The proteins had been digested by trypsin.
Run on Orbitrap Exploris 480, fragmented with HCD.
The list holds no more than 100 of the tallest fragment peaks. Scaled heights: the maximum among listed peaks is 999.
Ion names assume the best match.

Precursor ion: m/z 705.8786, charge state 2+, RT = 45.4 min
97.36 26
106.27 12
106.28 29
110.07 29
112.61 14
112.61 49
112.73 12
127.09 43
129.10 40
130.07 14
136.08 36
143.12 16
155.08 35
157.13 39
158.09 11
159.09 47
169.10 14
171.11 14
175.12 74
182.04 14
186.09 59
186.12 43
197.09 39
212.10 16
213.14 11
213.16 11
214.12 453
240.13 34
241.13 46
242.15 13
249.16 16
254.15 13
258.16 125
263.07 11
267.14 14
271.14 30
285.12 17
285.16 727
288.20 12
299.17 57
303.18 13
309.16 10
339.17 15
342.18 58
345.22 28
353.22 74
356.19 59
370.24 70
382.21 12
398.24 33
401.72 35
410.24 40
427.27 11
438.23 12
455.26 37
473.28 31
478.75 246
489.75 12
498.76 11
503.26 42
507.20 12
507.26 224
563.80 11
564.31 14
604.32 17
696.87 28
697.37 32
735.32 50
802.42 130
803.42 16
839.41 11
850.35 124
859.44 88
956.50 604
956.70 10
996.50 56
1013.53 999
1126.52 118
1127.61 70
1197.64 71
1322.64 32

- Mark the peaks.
  y1 at 175.12, y2 at 288.20, y3 at 345.22, y4 at 473.28, y5 at 604.32, y7 at 802.42, y7^2+ at 401.72, y8 at 859.44, y9 at 956.50, y9^2+ at 478.75, y10 at 1013.53, y10^2+ at 507.26, y11^2+ at 563.80, y12 at 1197.64, b2 at 214.12, b3 at 285.16, b4 at 398.24, b5 at 455.26, y1-17 at 158.09, y10-17 at 996.50, b2-17 at 197.09, b3-18 at 267.14, b5-17 at 438.23, a2 at 186.12, a4 at 370.24, a5 at 427.27, precursor-18^2+ at 696.87, int. GP-28 at 127.09, int. IG-28 at 143.12, int. GP at 155.08, int. IG at 171.11, int. NA at 186.09, int. GPG at 212.10, int. AIG at 242.15, int. NAI at 299.17, int. NAIG at 356.19, y11^2+ M+1 at 564.31, precursor-18^2+ M+1 at 697.37

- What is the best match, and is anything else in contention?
  VNAIGPGPTMQGIR
Est. probability: 0.99

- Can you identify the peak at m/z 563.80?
  At m/z 563.80 the ion is y11^2+, which denotes the last 11 residues (IGPGPTMQGIR), charge 2+.

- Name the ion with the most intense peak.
  The ion y10 gives the peak at m/z 1013.53; it corresponds to the last 10 residues (GPGPTMQGIR), charge 1+.

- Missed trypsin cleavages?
  Count: 0.